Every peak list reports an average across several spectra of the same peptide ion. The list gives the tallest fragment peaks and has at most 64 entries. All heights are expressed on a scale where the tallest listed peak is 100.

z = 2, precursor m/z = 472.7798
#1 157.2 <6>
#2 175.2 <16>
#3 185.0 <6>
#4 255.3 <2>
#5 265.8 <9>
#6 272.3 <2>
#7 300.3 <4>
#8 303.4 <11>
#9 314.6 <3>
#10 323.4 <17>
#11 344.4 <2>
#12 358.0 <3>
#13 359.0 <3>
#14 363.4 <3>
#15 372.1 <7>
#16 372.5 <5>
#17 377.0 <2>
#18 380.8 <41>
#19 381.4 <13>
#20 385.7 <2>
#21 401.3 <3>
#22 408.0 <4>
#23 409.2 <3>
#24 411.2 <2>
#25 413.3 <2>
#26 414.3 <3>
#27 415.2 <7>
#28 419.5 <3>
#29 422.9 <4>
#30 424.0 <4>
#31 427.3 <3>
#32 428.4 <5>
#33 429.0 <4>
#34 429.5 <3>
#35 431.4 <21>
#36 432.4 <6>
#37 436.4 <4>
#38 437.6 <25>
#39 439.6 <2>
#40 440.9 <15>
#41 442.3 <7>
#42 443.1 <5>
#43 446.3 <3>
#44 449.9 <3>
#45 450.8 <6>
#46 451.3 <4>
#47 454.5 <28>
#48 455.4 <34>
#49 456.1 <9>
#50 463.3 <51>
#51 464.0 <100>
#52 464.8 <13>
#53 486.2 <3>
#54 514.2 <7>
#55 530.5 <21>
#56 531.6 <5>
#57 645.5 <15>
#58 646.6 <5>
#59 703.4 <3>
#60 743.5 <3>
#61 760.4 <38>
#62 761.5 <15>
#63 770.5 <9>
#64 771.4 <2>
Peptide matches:
1. ALDDVKKR (99%)
Modified residues: none | Elemental formula: C40H73N13O13 | Order taken from the database: none
Fragment assignments: precursor-H2O++ 464.0, y6++ 380.8, y6 760.4, y7++ 437.6, y4 530.5, y3 431.4, y5++ 323.4, y1 175.2, y6 isotope 761.5, y5 645.5, y2 303.4, y4++ 265.8, b7 770.5, b4 415.2, y3 isotope 432.4, y4 isotope 531.6, y5 isotope 646.6, b3 300.3, y6-NH3 743.5, a3 272.3, b7 isotope 771.4

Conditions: Sample organism: Escherichia coli. Spectra were acquired by CID fragmentation. The fragment scans are low resolution (about ±0.5 m/z).